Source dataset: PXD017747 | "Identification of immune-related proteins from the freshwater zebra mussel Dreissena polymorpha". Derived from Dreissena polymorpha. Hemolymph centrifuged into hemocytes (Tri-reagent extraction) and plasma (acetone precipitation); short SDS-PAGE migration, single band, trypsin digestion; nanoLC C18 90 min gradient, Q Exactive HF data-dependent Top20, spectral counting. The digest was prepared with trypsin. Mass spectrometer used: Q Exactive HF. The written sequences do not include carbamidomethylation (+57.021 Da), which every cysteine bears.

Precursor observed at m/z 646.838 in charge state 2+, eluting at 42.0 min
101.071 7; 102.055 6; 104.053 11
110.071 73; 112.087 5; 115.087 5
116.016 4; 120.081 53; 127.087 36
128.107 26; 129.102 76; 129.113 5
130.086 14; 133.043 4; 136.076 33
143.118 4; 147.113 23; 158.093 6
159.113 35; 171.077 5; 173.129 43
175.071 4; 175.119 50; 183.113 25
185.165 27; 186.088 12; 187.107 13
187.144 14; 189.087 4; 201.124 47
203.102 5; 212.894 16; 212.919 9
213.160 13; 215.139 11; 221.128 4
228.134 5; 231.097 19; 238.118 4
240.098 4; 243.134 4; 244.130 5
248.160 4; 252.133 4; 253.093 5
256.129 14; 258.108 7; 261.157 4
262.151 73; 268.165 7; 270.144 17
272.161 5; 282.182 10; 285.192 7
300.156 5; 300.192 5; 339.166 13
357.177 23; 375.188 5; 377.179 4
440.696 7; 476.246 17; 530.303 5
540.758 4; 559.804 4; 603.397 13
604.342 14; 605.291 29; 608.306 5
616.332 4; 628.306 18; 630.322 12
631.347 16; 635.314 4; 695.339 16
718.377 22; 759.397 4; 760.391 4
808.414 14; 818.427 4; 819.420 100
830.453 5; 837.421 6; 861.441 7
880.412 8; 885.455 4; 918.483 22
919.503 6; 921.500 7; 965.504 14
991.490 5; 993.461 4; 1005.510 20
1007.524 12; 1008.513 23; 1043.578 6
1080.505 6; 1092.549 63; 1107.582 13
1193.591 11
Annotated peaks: 175.119 (y1 +R); 262.151 (y2 +S); 377.179 (y3 +D); 476.246 (y4 +V); 605.291 (y5 +E); 718.377 (y6 +I); 819.420 (y7 +T); 918.483 (y8 +V); 1005.510 (y9 +S); 1092.549 (y10 +S); 1193.591 (y11 +T); 201.124 (b2 +VT); 375.188 (b4 +SS); 158.093 (y1-17); 183.113 (b2-18); 270.144 (b3-18); 357.177 (b4-18); 173.129 (a2); 102.055 (immonium E); 112.087 (immonium R-17); 129.113 (immonium R)
Peptide: VTSSVTIEVDSR
Conf.: high
Molecular formula: C53H93N15O22
Bond coverage: 11 of 11
Protein: Uncharacterized protein (DPMN_091589, A0A9D4R041)
Position in protein: 779-790